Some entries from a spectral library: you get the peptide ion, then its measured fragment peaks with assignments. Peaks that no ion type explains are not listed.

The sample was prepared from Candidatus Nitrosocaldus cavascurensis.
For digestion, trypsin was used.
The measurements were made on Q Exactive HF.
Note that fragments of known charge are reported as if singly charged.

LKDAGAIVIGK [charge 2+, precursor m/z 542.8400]
[
  971.588=27 "y10"
  954.564=4 "y10-NH3"
  843.493=46 "y9"
  768.462=6 "b8"
  728.466=11 "y8"
  669.390=4 "b7"
  657.429=9 "y7"
  556.307=3 "b6"
  416.286=8 "y4"
  357.213=5 "b3"
  341.218=3 "int. GAIV"
  317.218=15 "y3"
  315.130=7 "int. DAGA"
  242.186=10 "b2"
  204.134=18 "y2"
  186.124=4 "y2-H2O"
  147.113=7 "y1"
  130.086=3 "y1-NH3"
  129.102=100 "y1-H2O"
  86.097=22 "Imm-L/I"
  84.081=18 "Imm-K-NH3"
]
Estimated confidence: very strong, 99%

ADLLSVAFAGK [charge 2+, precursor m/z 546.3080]
[
  1020.573=2 "y10"
  905.542=6 "y9"
  792.461=29 "y8"
  774.451=2 "y8-H2O"
  679.376=74 "y7"
  592.345=13 "y6"
  493.276=20 "y5"
  476.251=2 "y5-NH3"
  422.239=17 "y4"
  413.240=2 "b4"
  405.214=3 "y4-NH3"
  385.245=2 "a4"
  371.228=2 "int. LSVA"
  318.180=2 "int. VAF"
  314.206=2 "int. LLS"
  300.155=33 "b3"
  290.150=1 "int. AFA"
  282.143=2 "b3-H2O"
  275.171=19 "y3"
  272.160=6 "a3"
  258.144=5 "y3-NH3"
  229.118=4 "int. DL"
  227.175=3 "int. LL"
  219.112=3 "int. AF"
  204.134=12 "y2"
  201.123=7 "int. LS"
  199.180=12 "int. LL-CO"
  187.108=4 "y2-NH3"
  187.071=13 "b2"
  186.124=2 "y2-H2O"
  173.128=7 "int. LS-CO"
  159.076=7 "a2"
  147.113=4 "y1"
  130.086=1 "y1-NH3"
  129.102=4 "y1-H2O"
  120.081=7 "Imm-F"
  86.097=100 "Imm-L/I"
  84.081=4 "Imm-K-NH3"
]
Estimated confidence: very strong, 99%

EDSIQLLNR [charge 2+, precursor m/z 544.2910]
[
  958.529=5 "y8"
  843.502=29 "y7"
  756.472=14 "y6"
  668.323=3 "b6-H2O"
  643.387=98 "y5"
  626.362=23 "y5-NH3"
  515.329=56 "y4"
  427.182=13 "b4-H2O"
  402.245=35 "y3"
  332.108=13 "b3"
  314.098=20 "b3-H2O"
  289.161=20 "y2"
  272.135=5 "y2-NH3"
  245.076=10 "b2"
  242.150=9 "int. IQ"
  227.175=10 "int. LL"
  227.066=10 "b2-H2O"
  217.082=6 "a2"
  201.123=8 "int. SI"
  199.180=5 "int. LL-CO"
  175.119=16 "y1"
  173.128=16 "int. SI-CO"
  102.055=8 "a1"
  101.071=7 "Imm-Q"
  86.097=100 "Imm-L/I"
  84.045=6 "Imm-E-H2O"
]
Estimated confidence: very strong, 99%